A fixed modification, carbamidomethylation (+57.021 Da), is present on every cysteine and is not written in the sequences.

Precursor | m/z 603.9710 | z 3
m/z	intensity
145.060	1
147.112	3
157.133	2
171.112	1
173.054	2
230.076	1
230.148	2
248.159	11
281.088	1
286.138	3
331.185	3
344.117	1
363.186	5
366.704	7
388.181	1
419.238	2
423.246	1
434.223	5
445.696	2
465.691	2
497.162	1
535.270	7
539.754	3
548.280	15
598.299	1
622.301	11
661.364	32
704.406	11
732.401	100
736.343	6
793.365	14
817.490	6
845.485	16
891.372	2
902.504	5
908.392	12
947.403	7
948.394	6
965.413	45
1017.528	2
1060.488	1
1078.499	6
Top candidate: RYVELAIGDGNSTADTK (near certain)
Elemental formula: C76H124N22O29 | Theoretical neutral mass: 1808.8905 Da | Cleavages seen: 14 of 16 | From protein: Fatty acid synthase (MSMEI_4637, I7GCU8) | Protein positions: 752-768 | Organism: Mycolicibacterium smegmatis | Residues whose order the peaks leave open: R1-V3
Labelled peaks: 145.060 is internal GD-28 | 147.112 is y1 | 171.112 is internal IG | 173.054 is internal GD | 230.076 is internal GDG | 230.148 is y2-18 | 248.159 is y2 | 286.138 is internal IGD | 331.185 is b5^2 | 344.117 is internal GDGN | 363.186 is y3 | 366.704 is b6^2 | 388.181 is y8-18^2 | 419.238 is b3 | 423.246 is b7^2 | 434.223 is y4 | 445.696 is y9-18^2 | 535.270 is y5 | 539.754 is y11^2 | 548.280 is b4 | 622.301 is y6 | 661.364 is b5 | 704.406 is a6 | 732.401 is b6 | 736.343 is y7 | 793.365 is y8 | 817.490 is a7 | 845.485 is b7 | 891.372 is y9-17 | 902.504 is b8 | 908.392 is y9 | 947.403 is y10-18 | 948.394 is y10-17 | 965.413 is y10 | 1017.528 is b9 | 1060.488 is y11-18 | 1078.499 is y11

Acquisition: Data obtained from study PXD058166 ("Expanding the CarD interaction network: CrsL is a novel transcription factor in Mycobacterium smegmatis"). Material from Mycolicibacterium smegmatis was analysed. Sample details: material: cells; genotype: CarD-FLAG; treatment: anhydrotetracycline induction; dose: 1 ng/mL anhydrotetracycline; time: exponential phase (6 h); medium: Middlebrook 7H9 with 0.2% glycerol and 0.05% Tween 80; extract: anti-FLAG immunoprecipitation eluate. Peptides were produced with trypsin as the protease. These are HCD spectra acquired on Orbitrap Fusion Lumos.